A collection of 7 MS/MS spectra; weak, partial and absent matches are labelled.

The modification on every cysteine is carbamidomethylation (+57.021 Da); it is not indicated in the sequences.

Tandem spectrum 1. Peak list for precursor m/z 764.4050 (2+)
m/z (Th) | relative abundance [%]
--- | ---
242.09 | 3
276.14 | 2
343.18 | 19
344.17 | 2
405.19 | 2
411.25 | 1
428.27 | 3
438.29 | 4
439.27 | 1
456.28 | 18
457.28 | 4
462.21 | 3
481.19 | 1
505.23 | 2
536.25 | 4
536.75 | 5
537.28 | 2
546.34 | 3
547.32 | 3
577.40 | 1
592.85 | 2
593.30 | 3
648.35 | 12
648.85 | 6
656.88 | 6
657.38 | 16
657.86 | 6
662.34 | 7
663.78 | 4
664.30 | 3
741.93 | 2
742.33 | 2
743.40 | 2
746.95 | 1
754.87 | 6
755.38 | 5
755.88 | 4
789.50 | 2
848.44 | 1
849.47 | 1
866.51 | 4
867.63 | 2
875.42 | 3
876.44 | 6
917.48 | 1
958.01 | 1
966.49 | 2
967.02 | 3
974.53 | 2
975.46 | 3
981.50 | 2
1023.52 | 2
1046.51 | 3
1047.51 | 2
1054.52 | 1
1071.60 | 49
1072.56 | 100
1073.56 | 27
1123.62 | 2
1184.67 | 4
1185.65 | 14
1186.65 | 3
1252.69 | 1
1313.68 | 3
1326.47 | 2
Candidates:
  TIQLPVDVDAAQ[Deamidated]TR (almost certain)
Formula: C65H110N18O24
Calculated mass: 1526.7940 Da
Order not shown by the fragments: T1-I2, D7-V8, T13-R14
Peak identities: b_3 at 343.18; y_3 at 405.19; a_4 at 428.27; b_4-H2O at 438.29; b_4 at 456.28; b_4 M+1 at 457.28; b_5-NH3 at 536.25; y_10^2+ at 536.75; y_5 at 547.32; y_11^2+ at 593.30; y_12-H2O^2+ at 648.35; y_12^2+ at 657.38; y_6 at 662.34; p-H2O^2+ at 755.38; b_8 at 866.51; b_8 M+1 at 867.63; y_8 at 876.44; y_9 at 975.46; y_10 at 1072.56; y_10 M+1 at 1073.56; b_11 at 1123.62; y_11 at 1185.65; y_11 M+1 at 1186.65; b_12 at 1252.69; y_12 at 1313.68

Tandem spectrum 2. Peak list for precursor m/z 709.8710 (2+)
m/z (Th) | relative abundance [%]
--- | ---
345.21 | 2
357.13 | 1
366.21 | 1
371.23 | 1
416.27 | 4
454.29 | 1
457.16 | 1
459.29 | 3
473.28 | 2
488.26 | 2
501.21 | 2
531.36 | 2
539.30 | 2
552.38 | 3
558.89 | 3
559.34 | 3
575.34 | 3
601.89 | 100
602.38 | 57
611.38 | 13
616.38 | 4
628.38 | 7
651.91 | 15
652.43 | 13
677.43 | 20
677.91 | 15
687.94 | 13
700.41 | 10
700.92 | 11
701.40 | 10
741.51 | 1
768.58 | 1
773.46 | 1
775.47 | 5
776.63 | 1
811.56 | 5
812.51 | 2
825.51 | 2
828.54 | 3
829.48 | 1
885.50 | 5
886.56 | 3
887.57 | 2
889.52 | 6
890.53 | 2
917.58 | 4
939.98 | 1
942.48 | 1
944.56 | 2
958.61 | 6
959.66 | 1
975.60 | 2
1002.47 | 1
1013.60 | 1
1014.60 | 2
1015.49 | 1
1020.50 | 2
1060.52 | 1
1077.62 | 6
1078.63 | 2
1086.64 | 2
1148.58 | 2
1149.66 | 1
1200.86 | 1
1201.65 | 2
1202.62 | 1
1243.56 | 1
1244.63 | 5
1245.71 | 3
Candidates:
  GVIAGMNPM[Oxidation]DLKR isolated at M+1 (highly likely)
  TDVQFSIPARER (less likely)
Another sequence also explains some of the peaks.
Formula: C59H104N18O18S2
Calculated mass: 1416.7217 Da
Order not shown by the fragments: G1-I3, G5-M6, P8-M9, L11-R13
Peak identities, taking the likeliest candidate: y_3 at 416.27; y_4 at 531.36; y_9^2+ at 539.30; p-H2O^2+ at 700.41; y_6 at 775.47; y_6 M+1 at 776.63; y_7 at 889.52; y_7 M+1 at 890.53; y_9 at 1077.62; y_9 M+1 at 1078.63; y_10 at 1148.58; y_10 M+1 at 1149.66; y_11-NH3 at 1244.63; y_11-NH3 M+1 at 1245.71

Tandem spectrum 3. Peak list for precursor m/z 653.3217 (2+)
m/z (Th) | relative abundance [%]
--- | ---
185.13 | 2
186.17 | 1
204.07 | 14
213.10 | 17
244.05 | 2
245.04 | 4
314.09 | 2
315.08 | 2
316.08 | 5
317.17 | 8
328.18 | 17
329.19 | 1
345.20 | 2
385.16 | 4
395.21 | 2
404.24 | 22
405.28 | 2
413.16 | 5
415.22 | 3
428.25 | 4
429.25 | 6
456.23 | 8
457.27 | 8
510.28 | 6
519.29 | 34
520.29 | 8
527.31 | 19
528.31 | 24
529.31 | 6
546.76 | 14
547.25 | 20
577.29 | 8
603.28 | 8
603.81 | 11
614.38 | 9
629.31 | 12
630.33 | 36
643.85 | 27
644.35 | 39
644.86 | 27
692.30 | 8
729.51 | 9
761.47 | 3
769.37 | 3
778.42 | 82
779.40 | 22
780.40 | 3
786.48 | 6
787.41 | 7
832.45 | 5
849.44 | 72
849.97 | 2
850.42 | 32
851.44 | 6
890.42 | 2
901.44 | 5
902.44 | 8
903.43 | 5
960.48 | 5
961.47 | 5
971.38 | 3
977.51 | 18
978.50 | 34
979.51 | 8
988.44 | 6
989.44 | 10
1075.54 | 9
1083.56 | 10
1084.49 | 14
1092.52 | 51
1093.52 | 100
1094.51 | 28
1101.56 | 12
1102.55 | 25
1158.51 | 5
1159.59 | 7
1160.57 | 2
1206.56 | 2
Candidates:
  VLDQ[Deamidated]AMQDSIGK (more likely than not)
  VLDQAMQ[Deamidated]DSIGK (less likely)
The doubt is over which residue is modified.
Peak identities, taking the likeliest candidate: a_2 at 185.13; y_2 at 204.07; b_2 at 213.10; y_3 at 317.17; b_3 at 328.18; y_4 at 404.24; y_4 M+1 at 405.28; a_4 at 429.25; b_4 at 457.27; b_5-H2O at 510.28; y_5 at 519.29; y_5 M+1 at 520.29; b_5 at 528.31; b_5 M+1 at 529.31; y_10^2+ at 547.25; y_11^2+ at 603.81; y_6-H2O at 629.31; y_6-NH3 at 630.33; p-H2O^2+ at 644.35; y_7-NH3 at 761.47; b_7-H2O at 769.37; y_7 at 778.42; y_7 M+1 at 779.40; b_7 at 787.41; y_8-NH3 at 832.45; y_8 at 849.44; b_8 at 902.44; b_8 M+1 at 903.43; y_9-H2O at 960.48; b_9-H2O at 971.38; y_9 at 978.50; y_9 M+1 at 979.51; b_9 at 989.44; y_10-H2O at 1075.54; b_10-H2O at 1084.49; y_10 at 1093.52; y_10 M+1 at 1094.51; b_10 at 1102.55; b_11 at 1159.59; b_11 M+1 at 1160.57; y_11 at 1206.56

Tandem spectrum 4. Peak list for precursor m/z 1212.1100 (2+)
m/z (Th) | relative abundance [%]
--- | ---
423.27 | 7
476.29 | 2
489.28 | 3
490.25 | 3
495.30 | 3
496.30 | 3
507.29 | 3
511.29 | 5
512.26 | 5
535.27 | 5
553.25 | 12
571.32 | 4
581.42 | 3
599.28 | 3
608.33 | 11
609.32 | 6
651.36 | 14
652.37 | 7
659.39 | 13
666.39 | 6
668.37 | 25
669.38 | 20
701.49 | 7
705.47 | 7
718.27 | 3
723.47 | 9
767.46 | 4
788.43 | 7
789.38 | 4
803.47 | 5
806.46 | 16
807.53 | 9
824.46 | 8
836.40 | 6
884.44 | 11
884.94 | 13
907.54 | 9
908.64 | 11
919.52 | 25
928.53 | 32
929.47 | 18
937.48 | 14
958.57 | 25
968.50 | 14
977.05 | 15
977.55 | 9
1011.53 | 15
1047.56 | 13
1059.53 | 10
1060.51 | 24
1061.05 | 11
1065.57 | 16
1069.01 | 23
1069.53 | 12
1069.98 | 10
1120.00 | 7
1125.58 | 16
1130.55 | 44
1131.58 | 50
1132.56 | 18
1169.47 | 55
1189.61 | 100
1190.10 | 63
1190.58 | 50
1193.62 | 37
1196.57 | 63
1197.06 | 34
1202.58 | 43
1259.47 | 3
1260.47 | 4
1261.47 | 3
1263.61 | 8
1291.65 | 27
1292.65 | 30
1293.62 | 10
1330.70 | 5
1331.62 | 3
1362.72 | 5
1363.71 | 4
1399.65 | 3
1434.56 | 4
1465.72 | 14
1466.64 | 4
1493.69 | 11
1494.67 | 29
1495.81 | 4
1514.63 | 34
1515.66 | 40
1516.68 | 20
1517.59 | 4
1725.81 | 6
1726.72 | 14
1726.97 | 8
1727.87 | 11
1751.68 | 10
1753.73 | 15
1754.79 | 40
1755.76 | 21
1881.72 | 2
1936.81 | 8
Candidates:
  LATPSPSPRPSAEAMPYPPMPAR isolated at M+2 (almost certain)
Formula: C107H169N29O31S2
Calculated mass: 2420.1981 Da
Order not shown by the fragments: L1-T3, P4-S7, P8-R9, P10-S11, P16-Y17, P19-R23
Peak identities: y_5-H2O at 553.25; y_5 at 571.32; y_6-NH3 at 651.36; y_6-NH3 M+1 at 652.37; y_6 at 668.37; a_8 at 723.47; y_16^2+ at 884.44; b_9 at 907.54; y_8 at 928.53; y_8 M+1 at 929.47; y_9 at 1059.53; y_20^2+ at 1069.01; y_10 at 1130.55; p-H2O^2+ at 1202.58; y_11 at 1259.47; a_13 at 1263.61; b_13 at 1291.65; y_12 at 1330.70; y_12 M+1 at 1331.62; b_14 at 1362.72; b_14 M+1 at 1363.71; y_13-H2O at 1399.65; a_15 at 1465.72; b_15 at 1493.69; y_14 at 1514.63; y_14 M+1 at 1515.66; a_17 at 1725.81; b_17 at 1753.73

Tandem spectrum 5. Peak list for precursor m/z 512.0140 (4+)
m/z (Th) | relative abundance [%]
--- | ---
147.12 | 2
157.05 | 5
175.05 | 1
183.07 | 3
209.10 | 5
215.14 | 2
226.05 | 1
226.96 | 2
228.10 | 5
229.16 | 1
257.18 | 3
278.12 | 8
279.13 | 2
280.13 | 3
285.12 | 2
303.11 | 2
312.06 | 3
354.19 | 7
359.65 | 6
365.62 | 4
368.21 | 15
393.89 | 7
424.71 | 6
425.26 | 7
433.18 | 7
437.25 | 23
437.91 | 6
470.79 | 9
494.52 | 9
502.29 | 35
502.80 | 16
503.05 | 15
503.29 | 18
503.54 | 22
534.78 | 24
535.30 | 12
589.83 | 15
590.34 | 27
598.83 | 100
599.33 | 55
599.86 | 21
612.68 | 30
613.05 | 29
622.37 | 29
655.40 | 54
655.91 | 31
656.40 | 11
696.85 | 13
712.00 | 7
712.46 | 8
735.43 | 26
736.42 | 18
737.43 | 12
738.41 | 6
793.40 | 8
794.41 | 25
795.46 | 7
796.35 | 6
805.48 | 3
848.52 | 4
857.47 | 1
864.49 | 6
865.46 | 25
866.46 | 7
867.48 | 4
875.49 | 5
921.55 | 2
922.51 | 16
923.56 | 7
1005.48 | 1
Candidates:
  AHDIANILQQDHERLDR isolated at M+1 (almost certain)
Formula: C85H138N30O29
Calculated mass: 2043.0246 Da
Order not shown by the fragments: A1-H2, D3-I4, A5-N6, D11-R17
Peak identities: b_2 at 209.10; b_7^2+ at 368.21; b_8^2+ at 424.71; b_4 at 437.25; y_7^2+ at 470.79; y_8^2+ at 534.78; y_9-H2O^2+ at 589.83; y_9^2+ at 598.83; y_15^3+ at 613.05; b_6 at 622.37; y_10^2+ at 655.40; y_11^2+ at 712.00; b_7 at 735.43; b_8 at 848.52; y_7-H2O at 922.51

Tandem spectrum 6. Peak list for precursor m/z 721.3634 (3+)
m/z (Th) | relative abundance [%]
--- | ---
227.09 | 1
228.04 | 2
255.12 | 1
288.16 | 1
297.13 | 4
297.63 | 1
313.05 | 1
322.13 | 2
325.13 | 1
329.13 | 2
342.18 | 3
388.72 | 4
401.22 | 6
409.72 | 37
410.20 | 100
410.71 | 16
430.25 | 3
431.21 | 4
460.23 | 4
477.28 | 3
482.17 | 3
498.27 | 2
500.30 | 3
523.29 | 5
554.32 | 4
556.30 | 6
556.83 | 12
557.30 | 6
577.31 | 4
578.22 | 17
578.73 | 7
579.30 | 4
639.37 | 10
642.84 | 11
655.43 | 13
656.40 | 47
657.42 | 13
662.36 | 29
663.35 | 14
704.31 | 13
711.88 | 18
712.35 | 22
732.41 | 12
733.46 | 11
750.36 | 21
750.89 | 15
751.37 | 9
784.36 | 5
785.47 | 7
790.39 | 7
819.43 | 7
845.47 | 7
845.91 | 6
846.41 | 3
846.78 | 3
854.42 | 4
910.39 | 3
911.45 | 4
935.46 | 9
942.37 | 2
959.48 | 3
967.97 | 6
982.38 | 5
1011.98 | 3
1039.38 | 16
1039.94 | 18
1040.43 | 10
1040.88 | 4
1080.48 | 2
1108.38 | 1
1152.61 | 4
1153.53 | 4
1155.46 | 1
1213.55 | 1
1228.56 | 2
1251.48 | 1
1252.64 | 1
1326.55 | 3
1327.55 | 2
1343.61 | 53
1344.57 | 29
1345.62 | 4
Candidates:
  LNNLEYNPNRDPQ[Deamidated]VYRR (about even)
  LNNLEYN[Deamidated]PNRDPQVYRR (less likely)
The doubt is over which residue is modified.
Peak identities, taking the likeliest candidate: y_4^2+ at 297.13; b_3 at 342.18; y_6^2+ at 410.20; y_3-NH3 at 477.28; y_5-H2O at 704.31; b_12-H2O^2+ at 711.88; b_13^2+ at 785.47; y_6 at 819.43; y_13^2+ at 854.42; y_15^2+ at 967.97; b_10 at 1228.56; b_11 at 1343.61; b_11 M+1 at 1344.57

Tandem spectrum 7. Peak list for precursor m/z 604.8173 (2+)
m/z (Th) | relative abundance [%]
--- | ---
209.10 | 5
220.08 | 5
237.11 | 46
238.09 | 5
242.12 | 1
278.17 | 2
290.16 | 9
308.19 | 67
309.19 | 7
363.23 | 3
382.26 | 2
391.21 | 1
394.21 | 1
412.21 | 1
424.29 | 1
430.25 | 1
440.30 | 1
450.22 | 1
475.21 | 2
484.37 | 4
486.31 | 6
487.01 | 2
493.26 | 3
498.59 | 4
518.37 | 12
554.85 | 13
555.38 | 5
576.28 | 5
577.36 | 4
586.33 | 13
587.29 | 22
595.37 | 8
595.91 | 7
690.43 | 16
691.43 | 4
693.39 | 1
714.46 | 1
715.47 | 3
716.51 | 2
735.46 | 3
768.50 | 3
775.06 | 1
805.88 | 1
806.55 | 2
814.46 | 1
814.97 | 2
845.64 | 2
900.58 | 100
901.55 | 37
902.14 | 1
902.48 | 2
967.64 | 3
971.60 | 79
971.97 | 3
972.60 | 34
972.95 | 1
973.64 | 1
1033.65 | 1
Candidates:
  VHAPIPTEGMR isolated at M+1 (almost certain)
Formula: C52H86N16O15S
Calculated mass: 1206.6179 Da
Order not shown by the fragments: P4-I5, P6-E8, G9-R11
Peak identities: a_2 at 209.10; b_2 at 237.11; b_3-H2O at 290.16; b_3 at 308.19; y_3 at 363.23; y_9^2+ at 486.31; b_5 at 518.37; y_10^2+ at 554.85; y_5-NH3 at 576.28; p-H2O^2+ at 595.37; y_6 at 690.43; y_6 M+1 at 691.43; y_8 at 900.58; y_8 M+1 at 901.55; y_9 at 971.60

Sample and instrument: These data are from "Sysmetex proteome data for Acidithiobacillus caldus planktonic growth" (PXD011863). Sample from Acidithiobacillus caldus. The peptides come from proteins digested with trypsin. Recorded on LTQ Orbitrap Elite. Fragment masses are of low resolution, good to about 0.5 m/z.